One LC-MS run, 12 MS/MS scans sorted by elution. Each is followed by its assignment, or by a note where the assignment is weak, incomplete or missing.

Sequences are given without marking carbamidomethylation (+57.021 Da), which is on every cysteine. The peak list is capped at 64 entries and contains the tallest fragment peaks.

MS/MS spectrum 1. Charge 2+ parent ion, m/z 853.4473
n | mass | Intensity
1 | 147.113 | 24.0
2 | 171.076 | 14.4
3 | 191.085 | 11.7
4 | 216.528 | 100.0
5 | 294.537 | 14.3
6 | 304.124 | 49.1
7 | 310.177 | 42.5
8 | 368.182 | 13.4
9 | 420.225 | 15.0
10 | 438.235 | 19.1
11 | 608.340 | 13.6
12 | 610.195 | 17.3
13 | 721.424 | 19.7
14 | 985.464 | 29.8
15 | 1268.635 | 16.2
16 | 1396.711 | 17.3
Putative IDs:
- LRNAGTEQDLGIQYK	fairly high
Assigned peaks:
y1: 147.113
y2: 310.177
y3-18: 420.225
y3: 438.235
y5: 608.340
y6: 721.424
b9: 985.464
b13: 1396.711

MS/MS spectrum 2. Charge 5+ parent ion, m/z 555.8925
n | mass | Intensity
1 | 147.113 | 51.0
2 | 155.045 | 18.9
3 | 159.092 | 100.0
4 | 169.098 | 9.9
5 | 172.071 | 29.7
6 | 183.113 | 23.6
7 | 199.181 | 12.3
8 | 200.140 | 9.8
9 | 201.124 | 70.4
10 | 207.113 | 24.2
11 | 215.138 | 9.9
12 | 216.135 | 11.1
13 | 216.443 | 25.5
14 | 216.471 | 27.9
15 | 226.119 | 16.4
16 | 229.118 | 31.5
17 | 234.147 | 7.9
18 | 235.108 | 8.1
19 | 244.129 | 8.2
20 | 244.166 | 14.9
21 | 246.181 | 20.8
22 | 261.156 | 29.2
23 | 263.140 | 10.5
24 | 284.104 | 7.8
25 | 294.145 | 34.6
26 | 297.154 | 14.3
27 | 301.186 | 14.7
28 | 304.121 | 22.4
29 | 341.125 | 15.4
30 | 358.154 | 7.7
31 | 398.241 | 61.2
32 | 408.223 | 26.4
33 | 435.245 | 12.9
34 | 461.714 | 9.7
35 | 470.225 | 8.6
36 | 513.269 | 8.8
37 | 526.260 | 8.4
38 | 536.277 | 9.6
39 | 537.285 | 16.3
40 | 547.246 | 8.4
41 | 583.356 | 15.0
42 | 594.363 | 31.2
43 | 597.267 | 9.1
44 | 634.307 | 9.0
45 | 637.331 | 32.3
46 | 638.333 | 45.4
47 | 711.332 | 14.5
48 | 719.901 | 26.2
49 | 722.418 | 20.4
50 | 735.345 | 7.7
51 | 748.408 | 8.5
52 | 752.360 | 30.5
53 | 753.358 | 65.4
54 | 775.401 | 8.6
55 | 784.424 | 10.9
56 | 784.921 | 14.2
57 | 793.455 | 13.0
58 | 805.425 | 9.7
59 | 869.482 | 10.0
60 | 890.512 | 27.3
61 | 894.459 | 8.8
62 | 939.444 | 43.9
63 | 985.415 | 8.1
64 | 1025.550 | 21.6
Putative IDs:
- KDESHSTSFKPPEVTSKPAGAPVPGPK	fairly high
Assigned peaks:
y1: 147.113
a2: 216.135
b2-18: 226.119
b2: 244.129
y2: 244.166
internal PAGA: 297.154
y3: 301.186
y4: 398.241
y6: 594.363
b5: 597.267
y8: 722.418
y9: 793.455
y10: 890.512

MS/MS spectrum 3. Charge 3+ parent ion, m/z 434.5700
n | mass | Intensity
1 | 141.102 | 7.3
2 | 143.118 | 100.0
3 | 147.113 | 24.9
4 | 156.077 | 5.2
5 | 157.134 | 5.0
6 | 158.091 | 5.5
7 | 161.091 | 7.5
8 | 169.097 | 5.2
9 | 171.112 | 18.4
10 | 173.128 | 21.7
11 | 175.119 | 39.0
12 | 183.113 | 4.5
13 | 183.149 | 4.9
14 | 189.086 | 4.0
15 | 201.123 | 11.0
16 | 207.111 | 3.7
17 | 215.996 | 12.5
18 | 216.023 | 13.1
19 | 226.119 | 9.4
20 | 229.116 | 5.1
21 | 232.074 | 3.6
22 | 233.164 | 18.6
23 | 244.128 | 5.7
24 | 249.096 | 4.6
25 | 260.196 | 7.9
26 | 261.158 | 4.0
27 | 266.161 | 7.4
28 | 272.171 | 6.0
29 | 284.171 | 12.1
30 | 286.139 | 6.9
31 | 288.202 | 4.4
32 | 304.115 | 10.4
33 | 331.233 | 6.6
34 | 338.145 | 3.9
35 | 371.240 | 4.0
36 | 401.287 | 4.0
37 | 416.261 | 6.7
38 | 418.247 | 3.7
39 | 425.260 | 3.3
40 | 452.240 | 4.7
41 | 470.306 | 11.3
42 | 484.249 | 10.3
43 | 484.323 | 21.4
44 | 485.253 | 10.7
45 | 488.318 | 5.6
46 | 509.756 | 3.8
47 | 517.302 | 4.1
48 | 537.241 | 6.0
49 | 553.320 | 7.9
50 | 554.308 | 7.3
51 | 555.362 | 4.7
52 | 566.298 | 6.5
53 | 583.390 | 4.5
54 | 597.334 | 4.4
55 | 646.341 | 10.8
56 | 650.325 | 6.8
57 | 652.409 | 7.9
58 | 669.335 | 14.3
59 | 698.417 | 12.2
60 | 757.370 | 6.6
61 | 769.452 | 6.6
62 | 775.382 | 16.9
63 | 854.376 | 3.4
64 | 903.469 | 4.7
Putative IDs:
- GILDKEEADAIK	high
Assigned peaks:
a2: 143.118
y1: 147.113
b2: 171.112
y2: 260.196
y3: 331.233
y8^2: 452.240
y9^2: 509.756
y5: 517.302
y10^2: 566.298
y6: 646.341
y7-18: 757.370
y7: 775.382
y8: 903.469
Probable co-eluting peptide: VADIVVPR [z=2] - y1 175.119, y2 272.171, b3 286.139, y3 371.240, y4 470.306, y5 583.390, y6 698.417, y7 769.452

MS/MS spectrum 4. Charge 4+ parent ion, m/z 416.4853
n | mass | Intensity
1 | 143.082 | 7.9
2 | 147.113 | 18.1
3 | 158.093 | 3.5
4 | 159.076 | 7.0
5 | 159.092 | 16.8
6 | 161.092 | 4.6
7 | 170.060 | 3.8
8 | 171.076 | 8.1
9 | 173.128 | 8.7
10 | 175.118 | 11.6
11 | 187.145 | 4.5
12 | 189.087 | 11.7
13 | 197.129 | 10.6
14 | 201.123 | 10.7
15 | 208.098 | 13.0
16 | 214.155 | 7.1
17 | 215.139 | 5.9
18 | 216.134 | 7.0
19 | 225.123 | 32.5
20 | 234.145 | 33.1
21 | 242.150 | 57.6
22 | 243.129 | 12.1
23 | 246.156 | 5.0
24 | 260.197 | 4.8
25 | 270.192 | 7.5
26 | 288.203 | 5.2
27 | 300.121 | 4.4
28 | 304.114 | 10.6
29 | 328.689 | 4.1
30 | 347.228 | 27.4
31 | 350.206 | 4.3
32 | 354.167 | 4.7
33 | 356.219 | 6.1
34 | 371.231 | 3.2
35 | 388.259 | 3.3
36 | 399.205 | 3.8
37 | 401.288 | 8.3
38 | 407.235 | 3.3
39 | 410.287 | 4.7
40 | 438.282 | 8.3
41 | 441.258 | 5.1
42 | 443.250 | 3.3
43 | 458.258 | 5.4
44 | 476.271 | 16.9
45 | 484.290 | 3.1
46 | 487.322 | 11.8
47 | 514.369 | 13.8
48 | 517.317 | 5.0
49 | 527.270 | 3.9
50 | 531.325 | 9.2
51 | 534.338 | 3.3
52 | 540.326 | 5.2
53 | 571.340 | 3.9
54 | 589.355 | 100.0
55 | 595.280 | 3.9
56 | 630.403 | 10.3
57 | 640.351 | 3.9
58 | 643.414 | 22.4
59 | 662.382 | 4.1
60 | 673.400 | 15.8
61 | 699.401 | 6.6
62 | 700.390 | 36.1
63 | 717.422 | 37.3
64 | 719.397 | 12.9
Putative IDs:
- RLPAFTLSHLQSHR	fairly high
Assigned peaks:
y1-17: 158.093
y1: 175.118
b2: 270.192
y3: 399.205
a4: 410.287
b4: 438.282
y4: 527.270
y5: 640.351

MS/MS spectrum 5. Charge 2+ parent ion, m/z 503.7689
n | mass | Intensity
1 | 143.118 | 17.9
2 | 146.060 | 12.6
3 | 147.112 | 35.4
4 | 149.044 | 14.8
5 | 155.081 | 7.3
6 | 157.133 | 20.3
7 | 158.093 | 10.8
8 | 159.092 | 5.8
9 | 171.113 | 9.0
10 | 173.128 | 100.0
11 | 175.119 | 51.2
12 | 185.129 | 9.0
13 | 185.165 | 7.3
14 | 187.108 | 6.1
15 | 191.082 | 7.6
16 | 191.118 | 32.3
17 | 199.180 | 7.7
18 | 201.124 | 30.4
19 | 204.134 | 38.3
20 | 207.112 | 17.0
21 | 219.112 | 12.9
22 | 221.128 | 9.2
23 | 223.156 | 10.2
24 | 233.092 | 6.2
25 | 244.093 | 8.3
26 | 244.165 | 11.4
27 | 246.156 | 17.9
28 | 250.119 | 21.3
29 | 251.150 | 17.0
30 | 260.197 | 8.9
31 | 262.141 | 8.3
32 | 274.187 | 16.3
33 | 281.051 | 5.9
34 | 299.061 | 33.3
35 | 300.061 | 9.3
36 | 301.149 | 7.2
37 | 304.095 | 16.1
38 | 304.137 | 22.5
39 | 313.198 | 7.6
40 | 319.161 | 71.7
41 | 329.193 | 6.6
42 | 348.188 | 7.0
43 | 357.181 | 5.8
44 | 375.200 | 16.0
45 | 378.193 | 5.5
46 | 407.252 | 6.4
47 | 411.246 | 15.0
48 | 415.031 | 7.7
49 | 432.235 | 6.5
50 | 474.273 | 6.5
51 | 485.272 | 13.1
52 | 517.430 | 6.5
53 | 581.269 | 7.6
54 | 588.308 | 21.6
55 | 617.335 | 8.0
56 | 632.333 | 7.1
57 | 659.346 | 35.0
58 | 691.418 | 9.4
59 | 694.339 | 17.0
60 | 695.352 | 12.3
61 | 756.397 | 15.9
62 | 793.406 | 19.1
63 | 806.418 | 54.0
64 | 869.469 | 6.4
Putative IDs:
- SIFANVEAR	high
Assigned peaks:
y1-17: 158.093
a2: 173.128
y1: 175.119
b2: 201.124
y2: 246.156
b3: 348.188
y3: 375.200
y4: 474.273
y5: 588.308
b6: 632.333
y6: 659.346
y7: 806.418

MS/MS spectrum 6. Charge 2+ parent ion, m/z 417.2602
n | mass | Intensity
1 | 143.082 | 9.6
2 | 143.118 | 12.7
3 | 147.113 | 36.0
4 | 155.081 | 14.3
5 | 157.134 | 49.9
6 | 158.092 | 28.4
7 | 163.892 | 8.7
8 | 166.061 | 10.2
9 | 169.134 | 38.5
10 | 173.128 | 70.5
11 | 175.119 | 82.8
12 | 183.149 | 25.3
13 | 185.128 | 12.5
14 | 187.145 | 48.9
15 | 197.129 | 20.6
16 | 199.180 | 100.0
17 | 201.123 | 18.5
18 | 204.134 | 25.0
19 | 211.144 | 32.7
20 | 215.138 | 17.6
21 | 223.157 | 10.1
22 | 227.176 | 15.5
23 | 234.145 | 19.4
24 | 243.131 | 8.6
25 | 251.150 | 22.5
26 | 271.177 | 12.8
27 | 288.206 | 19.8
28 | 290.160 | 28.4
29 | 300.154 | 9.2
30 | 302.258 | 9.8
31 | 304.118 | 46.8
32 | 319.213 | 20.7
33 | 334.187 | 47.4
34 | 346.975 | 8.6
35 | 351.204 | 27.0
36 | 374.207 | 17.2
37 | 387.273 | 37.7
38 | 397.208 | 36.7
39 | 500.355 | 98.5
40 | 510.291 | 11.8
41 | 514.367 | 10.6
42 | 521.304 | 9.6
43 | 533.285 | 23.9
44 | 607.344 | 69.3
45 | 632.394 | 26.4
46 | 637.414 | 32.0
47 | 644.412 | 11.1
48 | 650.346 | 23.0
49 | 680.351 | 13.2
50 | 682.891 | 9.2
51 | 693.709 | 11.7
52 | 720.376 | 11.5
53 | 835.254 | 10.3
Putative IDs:
- LIPLYSK	medium
- LLPLYSK	very low
- ILPLYSK	very low
Assigned peaks under the best match:
y1: 147.113
a2: 199.180
b2: 227.176
y2: 234.145
internal PLY: 374.207
y3: 397.208
y4: 510.291
y5: 607.344

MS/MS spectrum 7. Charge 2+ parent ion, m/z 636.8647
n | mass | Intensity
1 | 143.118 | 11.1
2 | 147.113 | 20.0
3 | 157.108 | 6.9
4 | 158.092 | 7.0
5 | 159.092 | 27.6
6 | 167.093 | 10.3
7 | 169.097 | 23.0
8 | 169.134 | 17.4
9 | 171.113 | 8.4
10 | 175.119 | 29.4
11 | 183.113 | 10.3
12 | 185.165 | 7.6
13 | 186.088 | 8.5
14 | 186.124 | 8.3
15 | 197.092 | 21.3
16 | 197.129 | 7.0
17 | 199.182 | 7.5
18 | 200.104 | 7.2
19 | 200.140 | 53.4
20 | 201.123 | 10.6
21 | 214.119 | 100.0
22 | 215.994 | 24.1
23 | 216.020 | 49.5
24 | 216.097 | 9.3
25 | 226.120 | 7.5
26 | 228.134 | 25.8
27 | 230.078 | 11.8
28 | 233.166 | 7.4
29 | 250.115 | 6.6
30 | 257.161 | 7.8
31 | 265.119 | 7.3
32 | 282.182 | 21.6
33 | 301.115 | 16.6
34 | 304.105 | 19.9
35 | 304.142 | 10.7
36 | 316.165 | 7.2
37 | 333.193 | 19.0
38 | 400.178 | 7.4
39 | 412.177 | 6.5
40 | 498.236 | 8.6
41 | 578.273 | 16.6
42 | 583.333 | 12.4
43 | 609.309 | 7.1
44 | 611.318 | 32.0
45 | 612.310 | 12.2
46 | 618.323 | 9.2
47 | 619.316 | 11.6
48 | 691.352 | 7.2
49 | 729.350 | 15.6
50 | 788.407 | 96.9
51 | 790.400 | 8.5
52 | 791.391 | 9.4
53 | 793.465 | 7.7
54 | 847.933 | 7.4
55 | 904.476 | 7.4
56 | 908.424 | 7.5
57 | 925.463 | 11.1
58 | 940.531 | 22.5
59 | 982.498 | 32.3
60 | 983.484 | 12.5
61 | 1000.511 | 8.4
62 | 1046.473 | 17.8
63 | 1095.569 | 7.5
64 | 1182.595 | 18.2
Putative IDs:
- RLAQNPLFWK	fairly high
Assigned peaks:
y1: 147.113
imm. W: 159.092
y2-17: 316.165
y2: 333.193
b5: 583.333
b7: 793.465
b8: 940.531

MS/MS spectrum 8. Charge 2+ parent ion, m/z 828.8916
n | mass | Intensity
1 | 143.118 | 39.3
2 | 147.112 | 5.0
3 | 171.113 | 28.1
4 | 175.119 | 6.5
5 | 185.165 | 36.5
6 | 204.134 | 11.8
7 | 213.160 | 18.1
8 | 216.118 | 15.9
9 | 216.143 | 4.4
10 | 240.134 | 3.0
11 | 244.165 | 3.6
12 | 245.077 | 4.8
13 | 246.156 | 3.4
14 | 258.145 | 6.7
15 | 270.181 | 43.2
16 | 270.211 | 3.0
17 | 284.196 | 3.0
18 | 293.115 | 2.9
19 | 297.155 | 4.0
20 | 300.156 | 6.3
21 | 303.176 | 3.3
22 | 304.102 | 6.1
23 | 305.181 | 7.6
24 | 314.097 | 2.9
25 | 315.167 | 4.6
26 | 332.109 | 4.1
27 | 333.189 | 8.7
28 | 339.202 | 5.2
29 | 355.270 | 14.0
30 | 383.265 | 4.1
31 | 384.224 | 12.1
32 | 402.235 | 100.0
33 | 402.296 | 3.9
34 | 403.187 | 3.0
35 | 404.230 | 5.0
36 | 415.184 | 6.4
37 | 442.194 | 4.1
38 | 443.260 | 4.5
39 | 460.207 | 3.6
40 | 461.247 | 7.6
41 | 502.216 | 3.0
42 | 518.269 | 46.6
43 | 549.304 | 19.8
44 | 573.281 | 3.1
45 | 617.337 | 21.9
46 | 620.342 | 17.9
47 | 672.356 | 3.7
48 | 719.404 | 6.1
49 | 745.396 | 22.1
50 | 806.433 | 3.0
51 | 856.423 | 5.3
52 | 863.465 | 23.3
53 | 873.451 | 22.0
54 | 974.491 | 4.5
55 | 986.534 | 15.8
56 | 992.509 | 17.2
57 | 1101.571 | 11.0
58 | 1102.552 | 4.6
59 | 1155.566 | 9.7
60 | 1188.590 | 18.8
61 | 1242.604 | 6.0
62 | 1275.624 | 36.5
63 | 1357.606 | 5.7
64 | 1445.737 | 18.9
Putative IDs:
- GLEDSYEGSVAFPTGK	high
Assigned peaks:
a2: 143.118
y1: 147.112
b2: 171.113
y2: 204.134
internal SVA-18: 240.134
internal ED: 245.077
internal SVA: 258.145
internal YE: 293.115
b3: 300.156
y3: 305.181
internal EDS-18: 314.097
internal GSVA: 315.167
internal EDS: 332.109
y4-18: 384.224
y4: 402.235
b4: 415.184
b5: 502.216
y5: 549.304
y6: 620.342
y7: 719.404
y8: 806.433
y9: 863.465
y10-18: 974.491
y10: 992.509
y11: 1155.566
y12: 1242.604
y13: 1357.606
Probable co-eluting peptide: VIGLSSDLQQVGGASAR [z=2] - y1 175.119, b2 213.160, y2 246.156, b3 270.181, y3 333.189, b4 383.265, y5 461.247, y6 518.269, y7 617.337, b7 672.356, y8 745.396, y9 873.451, y10 986.534, y11 1101.571, y12 1188.590, y13 1275.624, y15 1445.737

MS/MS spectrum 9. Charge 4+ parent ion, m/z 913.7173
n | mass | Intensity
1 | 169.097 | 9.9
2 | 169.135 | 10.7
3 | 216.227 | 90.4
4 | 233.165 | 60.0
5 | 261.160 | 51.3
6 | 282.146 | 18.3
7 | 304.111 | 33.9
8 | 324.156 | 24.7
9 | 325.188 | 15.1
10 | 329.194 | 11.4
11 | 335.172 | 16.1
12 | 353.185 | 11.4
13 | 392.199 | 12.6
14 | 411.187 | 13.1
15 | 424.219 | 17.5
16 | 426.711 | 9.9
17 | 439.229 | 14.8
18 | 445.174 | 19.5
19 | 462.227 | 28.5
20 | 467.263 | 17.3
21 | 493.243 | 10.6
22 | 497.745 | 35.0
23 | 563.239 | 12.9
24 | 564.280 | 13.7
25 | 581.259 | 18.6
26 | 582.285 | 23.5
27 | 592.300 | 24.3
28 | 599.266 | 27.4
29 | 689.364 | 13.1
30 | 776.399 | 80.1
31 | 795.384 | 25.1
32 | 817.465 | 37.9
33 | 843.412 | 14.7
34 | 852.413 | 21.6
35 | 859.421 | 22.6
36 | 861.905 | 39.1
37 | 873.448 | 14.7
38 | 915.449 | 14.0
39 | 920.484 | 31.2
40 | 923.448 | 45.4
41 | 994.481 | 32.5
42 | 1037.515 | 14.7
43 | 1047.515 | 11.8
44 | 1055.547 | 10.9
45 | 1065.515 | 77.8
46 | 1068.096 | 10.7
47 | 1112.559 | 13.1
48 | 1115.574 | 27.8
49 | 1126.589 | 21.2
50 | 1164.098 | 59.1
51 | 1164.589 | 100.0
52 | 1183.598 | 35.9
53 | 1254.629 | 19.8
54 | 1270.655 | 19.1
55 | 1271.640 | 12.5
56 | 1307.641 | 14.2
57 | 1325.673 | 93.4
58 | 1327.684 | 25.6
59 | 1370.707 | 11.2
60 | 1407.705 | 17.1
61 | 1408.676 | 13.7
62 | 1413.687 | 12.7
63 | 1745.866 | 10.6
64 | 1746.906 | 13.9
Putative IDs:
- IFPPESSTPVGAAAPPSAASAPAAVHSGPPDKPLSNMK	fairly high
Assigned peaks:
internal AP: 169.097
a2: 233.165
b2: 261.160
internal PPS: 282.146
internal ESS: 304.111
internal PPE: 324.156
internal PVGA: 325.188
y3: 392.199
internal PPES: 411.187
y12^3: 424.219
internal PVGAAA: 467.263
y11^2: 592.300
internal PPESST: 599.266
y6: 689.364
y24^3: 776.399
y7: 817.465
b8: 859.421
y17^2: 873.448
y8-17: 915.449
b10-18: 1037.515
b10: 1055.547
b11: 1112.559
y23^2: 1115.574
y10: 1126.589
y24^2: 1164.098
b12: 1183.598
b13: 1254.629
y12: 1270.655
b14-18: 1307.641
b14: 1325.673
y13: 1407.705
y17: 1745.866

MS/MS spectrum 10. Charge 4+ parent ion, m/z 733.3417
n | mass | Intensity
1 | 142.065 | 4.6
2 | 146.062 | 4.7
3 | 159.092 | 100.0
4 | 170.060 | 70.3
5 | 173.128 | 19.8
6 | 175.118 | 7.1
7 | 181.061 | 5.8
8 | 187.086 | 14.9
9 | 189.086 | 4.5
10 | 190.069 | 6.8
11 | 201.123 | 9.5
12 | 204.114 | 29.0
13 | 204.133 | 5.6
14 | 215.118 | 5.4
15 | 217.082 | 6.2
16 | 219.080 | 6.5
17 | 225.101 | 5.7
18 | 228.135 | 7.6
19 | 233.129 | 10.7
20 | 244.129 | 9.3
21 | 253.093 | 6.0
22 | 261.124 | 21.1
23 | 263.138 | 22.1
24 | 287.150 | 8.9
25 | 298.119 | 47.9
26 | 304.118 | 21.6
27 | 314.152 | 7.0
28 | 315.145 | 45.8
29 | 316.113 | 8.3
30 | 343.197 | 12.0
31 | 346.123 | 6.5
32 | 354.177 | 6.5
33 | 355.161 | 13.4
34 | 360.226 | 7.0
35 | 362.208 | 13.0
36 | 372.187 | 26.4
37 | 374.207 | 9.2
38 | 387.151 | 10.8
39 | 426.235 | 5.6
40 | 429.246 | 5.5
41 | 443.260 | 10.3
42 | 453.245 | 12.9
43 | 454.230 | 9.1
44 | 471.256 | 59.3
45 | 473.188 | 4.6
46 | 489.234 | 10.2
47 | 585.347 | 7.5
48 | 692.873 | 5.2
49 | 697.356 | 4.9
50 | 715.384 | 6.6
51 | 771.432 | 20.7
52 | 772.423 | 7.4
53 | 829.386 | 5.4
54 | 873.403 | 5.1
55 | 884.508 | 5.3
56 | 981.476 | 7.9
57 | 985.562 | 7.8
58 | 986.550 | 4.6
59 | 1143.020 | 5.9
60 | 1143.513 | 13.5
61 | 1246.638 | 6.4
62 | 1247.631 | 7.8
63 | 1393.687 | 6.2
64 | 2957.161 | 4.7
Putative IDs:
- WQMSLGTSEDHQHFTCTIWRPQGK	fairly high
Assigned peaks:
imm. W: 159.092
y2: 204.133
a2: 287.150
b2-17: 298.119
b2: 315.145
y4: 429.246
y5: 585.347
y11^2: 697.356
y6: 771.432
b8-18: 873.403
y7: 884.508
y8: 985.562
y19^2: 1143.020
y19^2+i: 1143.513
y10: 1246.638
y10+i: 1247.631
y11: 1393.687

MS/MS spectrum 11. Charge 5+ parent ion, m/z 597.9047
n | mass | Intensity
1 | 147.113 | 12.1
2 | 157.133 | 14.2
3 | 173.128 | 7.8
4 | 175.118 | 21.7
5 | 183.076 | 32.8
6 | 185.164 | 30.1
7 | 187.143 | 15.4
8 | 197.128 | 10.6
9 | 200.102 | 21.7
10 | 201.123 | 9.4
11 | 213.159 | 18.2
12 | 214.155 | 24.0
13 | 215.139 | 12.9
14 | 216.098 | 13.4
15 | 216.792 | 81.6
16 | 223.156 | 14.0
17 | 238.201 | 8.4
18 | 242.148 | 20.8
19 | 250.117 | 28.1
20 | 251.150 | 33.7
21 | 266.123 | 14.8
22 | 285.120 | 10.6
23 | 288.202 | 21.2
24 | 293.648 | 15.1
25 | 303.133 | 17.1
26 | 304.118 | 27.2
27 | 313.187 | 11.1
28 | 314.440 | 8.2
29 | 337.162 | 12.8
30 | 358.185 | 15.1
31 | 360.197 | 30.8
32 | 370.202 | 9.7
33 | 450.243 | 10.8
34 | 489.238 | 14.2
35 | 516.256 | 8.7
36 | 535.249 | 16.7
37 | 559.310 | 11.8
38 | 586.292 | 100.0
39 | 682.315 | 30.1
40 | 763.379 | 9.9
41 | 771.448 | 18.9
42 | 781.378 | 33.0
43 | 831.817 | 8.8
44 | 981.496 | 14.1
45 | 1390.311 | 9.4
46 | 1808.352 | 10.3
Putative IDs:
- AQHLHQLAADTFKEFERTYIPEGQR	fairly high
Assigned peaks:
y1: 175.118
b2-17: 183.076
b2: 200.102
y5^2: 293.648
internal QLA: 313.187
b3: 337.162
b6^2: 358.185
y3: 360.197
b4: 450.243
y4: 489.238
y5: 586.292

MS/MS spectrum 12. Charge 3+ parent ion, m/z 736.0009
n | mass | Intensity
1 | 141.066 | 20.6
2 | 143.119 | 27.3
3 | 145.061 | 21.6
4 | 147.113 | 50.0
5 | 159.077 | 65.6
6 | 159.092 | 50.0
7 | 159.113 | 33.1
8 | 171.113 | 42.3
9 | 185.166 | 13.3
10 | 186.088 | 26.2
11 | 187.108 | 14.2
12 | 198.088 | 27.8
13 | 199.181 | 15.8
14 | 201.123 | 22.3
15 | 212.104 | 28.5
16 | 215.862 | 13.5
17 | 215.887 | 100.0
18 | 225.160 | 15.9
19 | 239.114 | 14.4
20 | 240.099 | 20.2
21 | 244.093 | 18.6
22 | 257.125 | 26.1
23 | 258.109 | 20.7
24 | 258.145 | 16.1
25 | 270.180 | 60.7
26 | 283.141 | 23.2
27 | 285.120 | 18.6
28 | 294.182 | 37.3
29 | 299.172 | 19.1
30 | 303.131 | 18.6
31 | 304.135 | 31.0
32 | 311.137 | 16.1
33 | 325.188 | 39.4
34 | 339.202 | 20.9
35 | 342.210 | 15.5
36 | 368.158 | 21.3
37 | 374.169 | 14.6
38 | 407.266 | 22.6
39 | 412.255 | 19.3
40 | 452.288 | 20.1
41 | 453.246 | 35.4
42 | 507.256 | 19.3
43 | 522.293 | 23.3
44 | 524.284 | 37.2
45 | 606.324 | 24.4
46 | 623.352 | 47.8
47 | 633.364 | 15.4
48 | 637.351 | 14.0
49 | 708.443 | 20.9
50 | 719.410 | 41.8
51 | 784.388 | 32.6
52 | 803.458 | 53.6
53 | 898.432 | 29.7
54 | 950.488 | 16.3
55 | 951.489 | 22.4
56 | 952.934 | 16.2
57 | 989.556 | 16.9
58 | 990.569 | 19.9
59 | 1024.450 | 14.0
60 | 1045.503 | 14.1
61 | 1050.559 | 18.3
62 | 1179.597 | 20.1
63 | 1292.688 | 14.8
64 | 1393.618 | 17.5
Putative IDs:
- ASGSPFEHSFNFNFDDLFK	high
Assigned peaks:
b2-18: 141.066
y1: 147.113
b2: 159.077
b3-18: 198.088
b4-18: 285.120
y2: 294.182
b4: 303.131
internal PFE: 374.169
y3: 407.266
y4: 522.293
y6: 784.388
y7: 898.432
y8: 1045.503

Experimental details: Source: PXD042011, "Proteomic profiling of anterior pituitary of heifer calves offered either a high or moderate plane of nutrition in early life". The sample was prepared from Bos taurus. Experimental condition: material: anterior pituitary; time: 21 weeks of age. Protein cleavage by trypsin. Acquisition: HCD on Q Exactive HF.